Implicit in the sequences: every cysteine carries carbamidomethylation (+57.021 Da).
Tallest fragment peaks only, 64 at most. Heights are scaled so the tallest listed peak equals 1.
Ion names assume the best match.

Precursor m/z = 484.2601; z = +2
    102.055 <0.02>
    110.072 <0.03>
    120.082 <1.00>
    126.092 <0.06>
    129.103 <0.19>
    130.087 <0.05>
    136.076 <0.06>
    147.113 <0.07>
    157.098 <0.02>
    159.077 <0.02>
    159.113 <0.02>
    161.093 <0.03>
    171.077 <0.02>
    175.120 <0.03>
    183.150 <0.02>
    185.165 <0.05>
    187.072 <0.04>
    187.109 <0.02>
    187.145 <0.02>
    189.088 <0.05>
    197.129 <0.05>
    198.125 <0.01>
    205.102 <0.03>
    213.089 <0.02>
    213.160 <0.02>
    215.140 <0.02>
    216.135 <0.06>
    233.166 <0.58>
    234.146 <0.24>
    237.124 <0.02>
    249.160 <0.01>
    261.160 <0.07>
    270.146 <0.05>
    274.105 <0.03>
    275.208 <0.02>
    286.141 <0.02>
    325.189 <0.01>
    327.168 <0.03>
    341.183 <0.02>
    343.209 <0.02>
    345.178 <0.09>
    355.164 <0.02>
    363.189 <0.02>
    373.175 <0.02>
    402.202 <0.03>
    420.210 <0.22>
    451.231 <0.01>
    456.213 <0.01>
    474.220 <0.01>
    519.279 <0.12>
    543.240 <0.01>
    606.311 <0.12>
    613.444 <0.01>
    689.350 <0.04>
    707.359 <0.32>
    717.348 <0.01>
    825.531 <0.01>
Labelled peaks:
102.06  Imm-E
120.08  Imm-F
129.10  y(1)-18
130.09  y(1)-17
147.11  y(1)
157.10  int(VG)
159.08  int(GE-28)
159.11  int(SV-28)
161.09  int(TS-28)
171.08  int(TS-18)
187.07  int(GE)
187.11  int(SV)
187.15  int(IT-28)
189.09  int(TS)
197.13  int(IT-18)
215.14  int(IT)
216.14  y(2)-18
233.17  a(2)
234.15  y(2)
261.16  b(2)
274.11  int(GES)
286.14  int(VGE)
345.18  y(3)-18
363.19  y(3)
373.18  int(SVGE)
402.20  y(4)-18
420.21  y(4)
519.28  y(5)
606.31  y(6)
689.35  y(7)-18
707.36  y(7)
Top hit: FITSVGESK
How sure: 0.99
Calculated monoisotopic mass: 966.5022 Da | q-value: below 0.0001 | Neutral mass: 966.506 Da

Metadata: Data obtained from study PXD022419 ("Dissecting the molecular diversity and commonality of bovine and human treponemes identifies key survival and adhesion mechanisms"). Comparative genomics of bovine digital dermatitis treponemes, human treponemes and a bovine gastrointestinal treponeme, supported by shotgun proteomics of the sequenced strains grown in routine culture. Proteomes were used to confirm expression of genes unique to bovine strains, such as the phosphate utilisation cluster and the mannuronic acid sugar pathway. The sample: material: cell pellet. Protease used: trypsin. Analysis was carried out on Q Exactive.